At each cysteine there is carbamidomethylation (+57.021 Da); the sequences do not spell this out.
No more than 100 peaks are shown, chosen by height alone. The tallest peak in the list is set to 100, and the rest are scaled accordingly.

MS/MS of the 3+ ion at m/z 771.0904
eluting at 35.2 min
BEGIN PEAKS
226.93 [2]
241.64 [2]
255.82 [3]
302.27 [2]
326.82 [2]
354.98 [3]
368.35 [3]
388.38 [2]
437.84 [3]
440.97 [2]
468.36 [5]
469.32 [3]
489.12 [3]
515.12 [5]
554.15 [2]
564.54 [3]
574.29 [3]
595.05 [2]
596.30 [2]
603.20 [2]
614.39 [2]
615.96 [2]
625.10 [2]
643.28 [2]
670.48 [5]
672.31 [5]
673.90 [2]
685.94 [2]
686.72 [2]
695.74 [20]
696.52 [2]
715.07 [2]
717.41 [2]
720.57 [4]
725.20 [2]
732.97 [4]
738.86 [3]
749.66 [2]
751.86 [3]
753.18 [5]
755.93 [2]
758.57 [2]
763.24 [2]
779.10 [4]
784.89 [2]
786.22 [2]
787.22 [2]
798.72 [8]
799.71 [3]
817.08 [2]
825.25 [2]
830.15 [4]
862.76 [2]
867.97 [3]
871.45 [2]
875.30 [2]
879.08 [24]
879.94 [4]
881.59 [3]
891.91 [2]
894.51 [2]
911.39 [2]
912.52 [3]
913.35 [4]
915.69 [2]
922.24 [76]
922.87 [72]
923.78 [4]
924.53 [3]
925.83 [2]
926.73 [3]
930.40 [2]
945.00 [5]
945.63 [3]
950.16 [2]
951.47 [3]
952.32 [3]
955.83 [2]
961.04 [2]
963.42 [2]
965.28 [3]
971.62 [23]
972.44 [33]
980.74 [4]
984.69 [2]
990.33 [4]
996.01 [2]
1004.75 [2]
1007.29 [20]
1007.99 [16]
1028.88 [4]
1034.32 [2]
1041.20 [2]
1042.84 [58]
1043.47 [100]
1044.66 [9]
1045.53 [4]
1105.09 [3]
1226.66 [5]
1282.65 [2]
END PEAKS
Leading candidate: IIAAVSCADAIVVGPGIGKSDAAR
Confidence: secure
Modifications: only the fixed ones
Bond coverage: 8 of 23
Organism: Trichococcus patagoniensis
Neutral mass: 2310.249 Da
Ion assignments: 468.36 is b5, 564.54 is y12++, 670.48 is y14++, 695.74 is y22+++, 879.08 is y18++, 922.24 is y19++, 971.62 is y10, 972.44 is b10, 1007.29 is y21++, 1043.47 is y22++, 1226.66 is y13

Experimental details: The sample derives from Trichococcus patagoniensis. The sample: strain: DSM 18806T; material: cells; treatment: growth at 30 °C; extract: French press lysate, in-gel tryptic digest; fraction: gel slice b. Proteins were proteolysed with trypsin. Spectra from LTQ Orbitrap, fragmentation method CID. Low-resolution MS/MS; allow 0.5 m/z on fragment masses.